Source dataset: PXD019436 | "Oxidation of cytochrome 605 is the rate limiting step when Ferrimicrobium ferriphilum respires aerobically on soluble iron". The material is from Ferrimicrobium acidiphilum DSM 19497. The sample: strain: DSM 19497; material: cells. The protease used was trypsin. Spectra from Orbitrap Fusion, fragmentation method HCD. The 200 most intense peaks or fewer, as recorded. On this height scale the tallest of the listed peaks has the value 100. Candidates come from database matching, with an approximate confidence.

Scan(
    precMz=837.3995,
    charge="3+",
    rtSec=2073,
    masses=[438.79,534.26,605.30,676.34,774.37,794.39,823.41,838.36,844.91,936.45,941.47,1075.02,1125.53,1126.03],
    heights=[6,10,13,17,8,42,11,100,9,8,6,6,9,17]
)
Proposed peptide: IFTYDIAGGKYEEEAFAATGSGGR
Confidence in the match: 60%
Explained peaks: 534.26 y(6)+, 605.30 y(7)+, 676.34 y(8)+, 823.41 y(9)+, 1125.53 y(22)++, 1126.03 y(22)++ M+1